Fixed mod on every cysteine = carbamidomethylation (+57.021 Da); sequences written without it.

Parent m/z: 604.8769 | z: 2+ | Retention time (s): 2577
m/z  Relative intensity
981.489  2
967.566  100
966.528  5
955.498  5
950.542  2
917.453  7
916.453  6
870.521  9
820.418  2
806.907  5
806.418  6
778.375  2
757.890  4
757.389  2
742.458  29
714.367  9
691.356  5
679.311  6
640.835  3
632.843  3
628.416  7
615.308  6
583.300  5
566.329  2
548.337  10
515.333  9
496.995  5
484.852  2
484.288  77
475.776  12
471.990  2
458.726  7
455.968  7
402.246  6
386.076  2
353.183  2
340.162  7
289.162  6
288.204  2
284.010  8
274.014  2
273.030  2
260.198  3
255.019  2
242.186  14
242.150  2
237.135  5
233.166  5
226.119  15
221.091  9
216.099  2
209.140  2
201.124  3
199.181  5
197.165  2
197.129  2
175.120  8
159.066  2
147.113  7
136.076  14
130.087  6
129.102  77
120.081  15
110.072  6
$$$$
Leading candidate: LKPQNLLINR [secure]
Modifications: none | Molecular formula: C54H97N17O14 | Explained intensity: 52% | Protein's organism: Homo sapiens | Neutral mass: 1207.739 Da
Interpreted peaks: y1 at 175.120; internal PQ at 226.119; b2 at 242.186; y2 at 289.162; internal PQN at 340.162; y3 at 402.246; y8-NH3++ at 475.776; y8++ at 484.288; y4 at 515.333; y9++ at 548.337; internal PQNLL at 566.329; y5 at 628.416; y6 at 742.458; y7 at 870.521; y8-NH3 at 950.542; y8 at 967.566

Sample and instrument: The sample was taken from Homo sapiens. Precursor fragmentation: HCD.